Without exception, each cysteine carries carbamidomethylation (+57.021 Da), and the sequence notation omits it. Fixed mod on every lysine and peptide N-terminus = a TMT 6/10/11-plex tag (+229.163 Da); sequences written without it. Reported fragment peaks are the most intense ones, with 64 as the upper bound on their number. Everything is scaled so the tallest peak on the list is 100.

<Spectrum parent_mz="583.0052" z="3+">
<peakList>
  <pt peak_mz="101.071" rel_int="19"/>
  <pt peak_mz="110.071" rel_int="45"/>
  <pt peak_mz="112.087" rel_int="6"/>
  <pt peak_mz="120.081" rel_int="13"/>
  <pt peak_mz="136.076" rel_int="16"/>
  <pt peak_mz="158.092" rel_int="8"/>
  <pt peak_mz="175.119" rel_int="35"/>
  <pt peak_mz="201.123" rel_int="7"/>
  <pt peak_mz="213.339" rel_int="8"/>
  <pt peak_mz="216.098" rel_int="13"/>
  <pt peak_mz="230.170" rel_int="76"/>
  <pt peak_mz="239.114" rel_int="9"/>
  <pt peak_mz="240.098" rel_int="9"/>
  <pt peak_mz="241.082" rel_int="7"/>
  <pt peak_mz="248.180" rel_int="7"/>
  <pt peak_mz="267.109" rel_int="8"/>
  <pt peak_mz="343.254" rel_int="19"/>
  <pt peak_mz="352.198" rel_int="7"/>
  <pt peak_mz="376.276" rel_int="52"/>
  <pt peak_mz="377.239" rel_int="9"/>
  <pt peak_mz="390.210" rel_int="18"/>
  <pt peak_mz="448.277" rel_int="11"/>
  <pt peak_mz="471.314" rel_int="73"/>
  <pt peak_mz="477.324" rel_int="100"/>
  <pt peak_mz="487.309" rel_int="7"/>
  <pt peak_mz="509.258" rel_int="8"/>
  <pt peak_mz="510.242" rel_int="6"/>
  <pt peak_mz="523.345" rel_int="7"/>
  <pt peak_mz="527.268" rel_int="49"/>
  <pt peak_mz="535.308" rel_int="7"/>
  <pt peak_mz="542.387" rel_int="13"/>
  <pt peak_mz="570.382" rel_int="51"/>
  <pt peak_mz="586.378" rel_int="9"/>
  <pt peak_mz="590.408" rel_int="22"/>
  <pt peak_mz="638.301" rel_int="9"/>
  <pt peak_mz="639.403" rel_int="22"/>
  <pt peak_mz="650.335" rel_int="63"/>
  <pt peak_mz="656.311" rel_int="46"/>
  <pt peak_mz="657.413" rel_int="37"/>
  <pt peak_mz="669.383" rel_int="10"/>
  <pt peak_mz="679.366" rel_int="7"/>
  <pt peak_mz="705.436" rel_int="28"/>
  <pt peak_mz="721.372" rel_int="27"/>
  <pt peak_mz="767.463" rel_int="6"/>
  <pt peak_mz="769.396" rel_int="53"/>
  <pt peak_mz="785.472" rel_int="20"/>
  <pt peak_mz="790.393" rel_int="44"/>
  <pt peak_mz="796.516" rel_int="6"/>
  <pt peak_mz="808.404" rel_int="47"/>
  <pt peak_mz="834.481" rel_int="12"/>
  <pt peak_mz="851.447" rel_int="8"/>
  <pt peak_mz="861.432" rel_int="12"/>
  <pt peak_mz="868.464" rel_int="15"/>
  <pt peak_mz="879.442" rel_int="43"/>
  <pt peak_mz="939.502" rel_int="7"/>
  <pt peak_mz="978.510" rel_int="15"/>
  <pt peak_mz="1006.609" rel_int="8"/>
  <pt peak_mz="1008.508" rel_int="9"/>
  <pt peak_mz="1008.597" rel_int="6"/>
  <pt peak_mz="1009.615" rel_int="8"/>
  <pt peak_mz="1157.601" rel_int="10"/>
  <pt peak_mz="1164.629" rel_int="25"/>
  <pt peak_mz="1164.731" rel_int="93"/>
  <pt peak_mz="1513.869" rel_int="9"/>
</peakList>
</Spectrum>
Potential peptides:
1. LQVSQQEDITK, 0.99
Modifications: only the fixed ones; Elemental formula: C70[13C]8H133N17[15N]2O25; Monoisotopic mass: 1745.9929 Da; Precursor error: +0.5 ppm; Share of listed intensity explained: 38%; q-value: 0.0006; From protein: Inositol monophosphatase 1 (IMPA1, P29218); Location: 146-156; Observed mass: 1745.994 Da
Peak annotations:
376.276: y1
477.324: y2
590.408: y3
705.436: y4
834.481: y5
343.254: b1
471.314: b2
570.382: b3
657.413: b4
785.472: b5
1157.601: b8
639.403: b4-H2O
767.463: b5-H2O
542.387: a3
101.071: Q immonium
230.170: whole tag

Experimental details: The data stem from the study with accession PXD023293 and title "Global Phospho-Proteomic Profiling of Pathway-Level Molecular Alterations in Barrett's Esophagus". Sample species: Homo sapiens. The proteins were cleaved with trypsin. Analysis was carried out on Q Exactive HF-X. Fragments with a clear isotope pattern were recalculated as singly charged ions.